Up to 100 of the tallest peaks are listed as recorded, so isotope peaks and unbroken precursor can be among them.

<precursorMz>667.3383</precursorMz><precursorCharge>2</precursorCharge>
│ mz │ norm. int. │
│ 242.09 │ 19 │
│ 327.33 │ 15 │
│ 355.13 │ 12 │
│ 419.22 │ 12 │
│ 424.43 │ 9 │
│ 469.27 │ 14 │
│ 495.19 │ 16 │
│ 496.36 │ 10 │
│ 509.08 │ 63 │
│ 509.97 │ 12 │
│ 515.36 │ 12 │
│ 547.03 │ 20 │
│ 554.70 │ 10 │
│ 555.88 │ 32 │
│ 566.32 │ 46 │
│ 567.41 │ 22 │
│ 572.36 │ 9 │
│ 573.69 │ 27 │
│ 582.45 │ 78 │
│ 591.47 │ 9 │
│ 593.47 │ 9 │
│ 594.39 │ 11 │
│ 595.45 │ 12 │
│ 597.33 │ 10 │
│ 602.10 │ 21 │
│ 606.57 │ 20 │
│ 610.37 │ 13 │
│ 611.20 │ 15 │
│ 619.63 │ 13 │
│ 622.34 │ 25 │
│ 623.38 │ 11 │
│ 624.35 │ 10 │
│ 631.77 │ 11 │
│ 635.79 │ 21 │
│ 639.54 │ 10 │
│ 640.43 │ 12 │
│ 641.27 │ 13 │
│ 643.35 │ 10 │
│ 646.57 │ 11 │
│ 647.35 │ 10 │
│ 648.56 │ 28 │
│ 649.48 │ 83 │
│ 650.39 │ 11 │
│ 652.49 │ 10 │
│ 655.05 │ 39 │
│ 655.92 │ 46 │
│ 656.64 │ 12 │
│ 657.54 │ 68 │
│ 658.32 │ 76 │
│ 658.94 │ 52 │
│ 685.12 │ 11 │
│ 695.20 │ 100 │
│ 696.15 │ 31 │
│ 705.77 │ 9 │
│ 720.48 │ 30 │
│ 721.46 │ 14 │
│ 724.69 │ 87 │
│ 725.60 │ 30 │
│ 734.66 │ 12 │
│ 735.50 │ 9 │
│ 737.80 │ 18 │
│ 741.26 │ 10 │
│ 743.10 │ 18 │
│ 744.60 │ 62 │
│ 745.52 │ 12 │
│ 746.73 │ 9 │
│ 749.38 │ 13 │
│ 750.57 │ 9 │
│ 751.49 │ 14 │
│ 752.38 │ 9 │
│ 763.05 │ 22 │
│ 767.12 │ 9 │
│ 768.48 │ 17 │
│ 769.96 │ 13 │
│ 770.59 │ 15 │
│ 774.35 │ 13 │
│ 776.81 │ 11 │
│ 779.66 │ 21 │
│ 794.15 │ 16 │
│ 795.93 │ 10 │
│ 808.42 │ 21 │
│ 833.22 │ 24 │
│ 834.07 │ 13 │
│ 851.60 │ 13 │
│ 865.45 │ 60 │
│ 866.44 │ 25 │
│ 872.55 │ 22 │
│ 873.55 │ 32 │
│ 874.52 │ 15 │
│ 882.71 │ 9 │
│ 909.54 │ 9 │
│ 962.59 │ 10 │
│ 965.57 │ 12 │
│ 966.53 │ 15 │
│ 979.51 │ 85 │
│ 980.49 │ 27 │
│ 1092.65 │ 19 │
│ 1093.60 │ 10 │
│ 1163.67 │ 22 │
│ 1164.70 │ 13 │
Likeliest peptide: AVALNGLEFEDR - 99%
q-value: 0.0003
Protein's organism: Chlamydomonas reinhardtii
Residues the ladder does not order: A1-V2, E10-R12
Ions assigned: y5 (695.20) | y8 (979.51) | y10²⁺ (582.45) | p-H2O²⁺ (658.32) | y7 (865.45) | y4 (566.32) | y5 13C (696.15) | y8 13C (980.49) | y7 13C (866.44) | y10 (1163.67) | y4 13C (567.41) | y6 (808.42) | y9²⁺ (547.03) | b3 (242.09) | y9 (1092.65) | b8 (768.48) | a4 (327.33) | b8-NH3 (751.49) | b5 (469.27) | y10 13C (1164.70) | y3 (419.22) | b4 (355.13) | y9 13C (1093.60) | b7 (639.54)

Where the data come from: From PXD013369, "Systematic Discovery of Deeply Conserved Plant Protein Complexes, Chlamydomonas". The sample material stems from Chlamydomonas reinhardtii. Recorded for this sample: run type: fraction series; strain: UTEX 2337 (cell wall-less); material: whole cells; extract: nuclear extract (CelLytic PN kit); method: size exclusion fractionation (BioSep-SEC-s4000), Orbitrap Fusion; fraction: 34. The digestion used trypsin. Low-resolution MS/MS; allow 0.5 m/z on fragment masses.